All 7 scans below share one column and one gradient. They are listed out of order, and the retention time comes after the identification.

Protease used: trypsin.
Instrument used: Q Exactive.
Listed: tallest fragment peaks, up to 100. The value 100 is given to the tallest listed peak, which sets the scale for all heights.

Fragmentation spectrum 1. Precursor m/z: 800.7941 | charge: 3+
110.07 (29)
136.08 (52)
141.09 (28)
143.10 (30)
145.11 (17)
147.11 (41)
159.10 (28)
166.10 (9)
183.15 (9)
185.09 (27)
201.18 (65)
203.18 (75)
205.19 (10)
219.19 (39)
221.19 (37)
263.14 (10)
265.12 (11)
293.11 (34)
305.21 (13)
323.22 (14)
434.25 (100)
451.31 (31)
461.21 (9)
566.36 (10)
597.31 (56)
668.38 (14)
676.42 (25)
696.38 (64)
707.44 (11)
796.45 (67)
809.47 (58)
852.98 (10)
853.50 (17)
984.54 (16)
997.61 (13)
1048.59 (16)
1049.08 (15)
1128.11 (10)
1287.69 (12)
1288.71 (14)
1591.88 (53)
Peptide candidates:
1) [iTRAQ8plex]-EYVLPSFEVSLRPQK[iTRAQ8plex] [99%]
Assignments:
imm. Y 136.08
b1 434.25
y1 451.31
y7++ 566.36
b2 597.31
a3 668.38
y3 676.42
b3 696.38
y11++ 796.45
b4 809.47
y11 1591.88
tR = 51.3 min

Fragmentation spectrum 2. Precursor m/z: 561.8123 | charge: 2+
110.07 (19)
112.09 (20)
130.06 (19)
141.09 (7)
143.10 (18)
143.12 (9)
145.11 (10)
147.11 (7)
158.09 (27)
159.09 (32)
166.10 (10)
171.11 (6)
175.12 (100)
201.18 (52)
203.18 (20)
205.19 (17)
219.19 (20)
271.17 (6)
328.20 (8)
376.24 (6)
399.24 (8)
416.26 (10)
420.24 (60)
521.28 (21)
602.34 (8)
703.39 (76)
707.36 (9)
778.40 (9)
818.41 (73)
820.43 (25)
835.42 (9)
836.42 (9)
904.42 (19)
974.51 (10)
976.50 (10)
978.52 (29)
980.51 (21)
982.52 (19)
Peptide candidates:
1) [iTRAQ8plex]-DTWAGLR [99%]
Assignments:
imm. R-NH3 112.09
int. GL-CO 143.12
y1-NH3 158.09
imm. W 159.09
int. GL 171.11
y1 175.12
y2-NH3 271.17
y3-NH3 328.20
y4-NH3 399.24
y4 416.26
b1 420.24
b2 521.28
y5 602.34
y6 703.39
b3 707.36
b4 778.40
b5 835.42
b5 isotope 836.42
tR = 19.8 min

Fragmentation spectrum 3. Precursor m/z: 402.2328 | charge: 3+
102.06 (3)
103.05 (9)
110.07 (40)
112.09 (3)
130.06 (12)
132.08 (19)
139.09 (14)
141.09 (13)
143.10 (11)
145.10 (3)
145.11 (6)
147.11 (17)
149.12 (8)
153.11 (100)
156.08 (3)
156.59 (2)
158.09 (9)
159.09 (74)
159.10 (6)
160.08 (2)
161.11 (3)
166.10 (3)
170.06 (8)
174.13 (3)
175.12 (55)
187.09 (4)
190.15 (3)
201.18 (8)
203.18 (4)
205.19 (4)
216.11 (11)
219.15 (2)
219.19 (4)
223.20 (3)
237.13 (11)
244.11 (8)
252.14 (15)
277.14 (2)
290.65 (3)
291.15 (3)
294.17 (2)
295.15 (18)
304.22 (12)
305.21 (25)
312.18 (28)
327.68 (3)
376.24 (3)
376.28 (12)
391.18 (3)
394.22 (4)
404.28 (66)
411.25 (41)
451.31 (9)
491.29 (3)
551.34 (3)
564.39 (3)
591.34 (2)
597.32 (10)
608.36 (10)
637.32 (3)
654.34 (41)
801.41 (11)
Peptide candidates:
1) [iTRAQ8plex]-VFGWVHR [99%]
Assignments:
imm. H 110.07
imm. R-NH3 112.09
y2++ 156.59
y1-NH3 158.09
imm. W 159.09
y1 175.12
int. GW-CO 216.11
int. VH 237.13
int. GW 244.11
y4-NH3++ 290.65
y2-H2O 294.17
y2-NH3 295.15
y2 312.18
y5++ 327.68
a1 376.28
int. FGW 391.18
y3-NH3 394.22
b1 404.28
y3 411.25
b2 551.34
y4 597.32
b3 608.36
y5-NH3 637.32
y5 654.34
y6 801.41
tR = 38.4 min

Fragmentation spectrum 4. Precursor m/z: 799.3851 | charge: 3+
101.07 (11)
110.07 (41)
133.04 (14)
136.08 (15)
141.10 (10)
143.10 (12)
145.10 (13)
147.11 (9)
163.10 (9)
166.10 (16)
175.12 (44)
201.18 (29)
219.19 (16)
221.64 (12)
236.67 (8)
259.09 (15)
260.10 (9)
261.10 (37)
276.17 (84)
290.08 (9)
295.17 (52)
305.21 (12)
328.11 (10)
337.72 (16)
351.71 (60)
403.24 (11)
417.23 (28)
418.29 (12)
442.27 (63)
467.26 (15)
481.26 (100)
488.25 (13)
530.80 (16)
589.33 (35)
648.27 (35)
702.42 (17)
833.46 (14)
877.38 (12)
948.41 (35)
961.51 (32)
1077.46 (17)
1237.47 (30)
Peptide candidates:
1) [iTRAQ8plex]-HFIMQVVC[Carbamidomethyl]EATQC[Carbamidomethyl]PDTR [99%]
Assignments:
imm. Q 101.07
imm. H 110.07
imm. C(cam) 133.04
y1 175.12
b1++ 221.64
int. MQ 260.10
y2 276.17
int. C[Carbamidomethyl]E 290.08
b2++ 295.17
b3++ 351.71
b4++ 417.23
b1 442.27
b5++ 481.26
y4 488.25
b6++ 530.80
b2 589.33
y5 648.27
b3 702.42
b4 833.46
y7 877.38
y8 948.41
b5 961.51
y9 1077.46
y10 1237.47
tR = 54.0 min

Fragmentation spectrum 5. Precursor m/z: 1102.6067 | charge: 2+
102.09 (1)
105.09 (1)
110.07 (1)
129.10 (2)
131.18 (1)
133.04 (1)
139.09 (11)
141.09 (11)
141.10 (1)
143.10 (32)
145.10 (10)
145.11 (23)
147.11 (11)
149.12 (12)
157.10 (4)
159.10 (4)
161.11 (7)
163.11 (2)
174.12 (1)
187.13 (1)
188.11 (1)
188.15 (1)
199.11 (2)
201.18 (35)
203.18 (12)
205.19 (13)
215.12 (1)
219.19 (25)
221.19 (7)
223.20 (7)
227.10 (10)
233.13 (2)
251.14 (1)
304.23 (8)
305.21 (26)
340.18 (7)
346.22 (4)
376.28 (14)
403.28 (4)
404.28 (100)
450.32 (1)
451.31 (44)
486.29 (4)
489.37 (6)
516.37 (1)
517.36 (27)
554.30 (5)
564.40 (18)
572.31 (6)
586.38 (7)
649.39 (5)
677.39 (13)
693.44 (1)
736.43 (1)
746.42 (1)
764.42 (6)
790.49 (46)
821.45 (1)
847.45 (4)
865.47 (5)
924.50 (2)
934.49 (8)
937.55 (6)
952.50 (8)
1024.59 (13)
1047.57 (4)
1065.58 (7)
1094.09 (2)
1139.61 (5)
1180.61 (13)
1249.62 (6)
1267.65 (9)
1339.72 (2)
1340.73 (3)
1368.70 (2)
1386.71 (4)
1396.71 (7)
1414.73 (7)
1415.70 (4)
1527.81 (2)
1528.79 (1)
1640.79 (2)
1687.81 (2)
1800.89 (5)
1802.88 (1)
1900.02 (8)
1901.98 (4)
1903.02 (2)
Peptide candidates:
1) [iTRAQ8plex]-VLC[Carbamidomethyl]STSLDSFPELK[iTRAQ8plex] [99%]
Assignments:
imm. C(cam) 133.04
int. PE-CO 199.11
int. PE 227.10
whole tag 305.21
int. PEL 340.18
a1 376.28
b1 404.28
y1 451.31
a2 489.37
b2 517.36
y2 564.40
a3 649.39
b3 677.39
y3 693.44
b4-H2O 746.42
b4 764.42
y4 790.49
b5-H2O 847.45
b5 865.47
b6-H2O 934.49
y5 937.55
b6 952.50
y6 1024.59
b7-H2O 1047.57
b7 1065.58
precursor-NH3++ 1094.09
y7 1139.61
b8 1180.61
b9-H2O 1249.62
b9 1267.65
y9 1339.72
a10 1386.71
b10-H2O 1396.71
b10 1414.73
y11 1527.81
b12 1640.79
y12 1687.81
y13 1800.89
tR = 54.3 min

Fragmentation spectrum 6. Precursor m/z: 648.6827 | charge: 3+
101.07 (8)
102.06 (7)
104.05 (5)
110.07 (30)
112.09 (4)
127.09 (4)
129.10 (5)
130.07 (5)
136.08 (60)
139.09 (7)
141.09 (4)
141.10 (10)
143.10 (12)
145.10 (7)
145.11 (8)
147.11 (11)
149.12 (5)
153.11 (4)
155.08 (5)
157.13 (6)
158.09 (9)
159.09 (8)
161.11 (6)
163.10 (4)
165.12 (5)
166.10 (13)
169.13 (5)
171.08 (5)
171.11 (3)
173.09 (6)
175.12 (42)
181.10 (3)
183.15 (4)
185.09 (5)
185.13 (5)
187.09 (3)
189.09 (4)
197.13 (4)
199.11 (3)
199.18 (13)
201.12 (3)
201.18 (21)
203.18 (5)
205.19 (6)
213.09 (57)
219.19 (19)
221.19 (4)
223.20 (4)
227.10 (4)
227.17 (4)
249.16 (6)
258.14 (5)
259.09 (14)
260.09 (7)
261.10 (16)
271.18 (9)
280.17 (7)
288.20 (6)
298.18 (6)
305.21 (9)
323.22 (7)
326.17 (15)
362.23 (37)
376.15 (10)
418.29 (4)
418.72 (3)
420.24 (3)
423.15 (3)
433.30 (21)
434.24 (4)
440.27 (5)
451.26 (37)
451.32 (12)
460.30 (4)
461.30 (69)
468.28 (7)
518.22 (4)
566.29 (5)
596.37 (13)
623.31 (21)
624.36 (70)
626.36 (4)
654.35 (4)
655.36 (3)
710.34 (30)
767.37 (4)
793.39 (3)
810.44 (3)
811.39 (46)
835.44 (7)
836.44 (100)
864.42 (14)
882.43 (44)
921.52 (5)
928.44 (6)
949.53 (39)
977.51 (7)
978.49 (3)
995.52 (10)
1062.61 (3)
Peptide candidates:
1) [iTRAQ8plex]-GVYPDLLATSGDYLR [99%]
Assignments:
imm. R-NH3 112.09
imm. Y 136.08
int. AT-CO 145.10
int. AT-H2O 155.08
int. LA-CO 157.13
y1-NH3 158.09
int. TS-H2O 171.08
int. AT 173.09
y1 175.12
int. PD-CO 185.09
int. LA 185.13
int. TS 189.09
int. LL-CO 199.18
int. PD 213.09
int. LL 227.17
int. SGD 260.09
y2-NH3 271.18
y2 288.20
whole tag 305.21
int. PDL 326.17
b1 362.23
int. YPD 376.15
int. SGDY 423.15
a2 433.30
y3-NH3 434.24
y3 451.26
b2 461.30
y4 566.29
a3 596.37
y5 623.31
b3 624.36
y6 710.34
y7-H2O 793.39
y7 811.39
b5 836.44
y8-H2O 864.42
y8 882.43
b6 949.53
y9-H2O 977.51
y9-NH3 978.49
y9 995.52
b7 1062.61
tR = 54.4 min

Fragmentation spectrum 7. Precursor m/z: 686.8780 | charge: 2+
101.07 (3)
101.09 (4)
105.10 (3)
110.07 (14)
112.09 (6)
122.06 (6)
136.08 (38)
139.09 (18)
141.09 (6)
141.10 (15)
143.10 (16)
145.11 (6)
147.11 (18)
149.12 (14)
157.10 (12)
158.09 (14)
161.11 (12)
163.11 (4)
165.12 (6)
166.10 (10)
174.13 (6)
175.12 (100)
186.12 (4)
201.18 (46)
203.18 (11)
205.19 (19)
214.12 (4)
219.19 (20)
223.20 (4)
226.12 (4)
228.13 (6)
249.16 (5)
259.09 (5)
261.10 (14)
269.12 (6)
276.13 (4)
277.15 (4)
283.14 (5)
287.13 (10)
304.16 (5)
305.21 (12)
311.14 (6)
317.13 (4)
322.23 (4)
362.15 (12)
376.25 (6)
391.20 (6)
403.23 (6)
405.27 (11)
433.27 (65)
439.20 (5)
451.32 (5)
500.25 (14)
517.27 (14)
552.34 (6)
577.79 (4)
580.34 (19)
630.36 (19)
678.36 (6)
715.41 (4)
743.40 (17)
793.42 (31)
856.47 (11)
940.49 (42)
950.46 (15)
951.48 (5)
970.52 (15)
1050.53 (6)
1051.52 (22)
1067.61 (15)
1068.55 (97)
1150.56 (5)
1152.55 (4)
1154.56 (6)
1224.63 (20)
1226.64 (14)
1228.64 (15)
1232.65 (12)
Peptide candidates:
1) [iTRAQ8plex]-QFYINVER [99%]
Assignments:
imm. Q 101.07
imm. R-NH3 112.09
imm. Y 136.08
y1-NH3 158.09
y1 175.12
int. NV-CO 186.12
int. NV 214.12
int. IN 228.13
int. YI-CO 249.16
int. YI 277.15
y2-NH3 287.13
y2 304.16
int. FY 311.14
int. YIN 391.20
y3 403.23
b1 433.27
y4-NH3 500.25
y4 517.27
a2 552.34
b2 580.34
y5 630.36
precursor-NH3++ 678.36
a3 715.41
b3 743.40
y6 793.42
y7 940.49
b5 970.52
tR = 29.1 min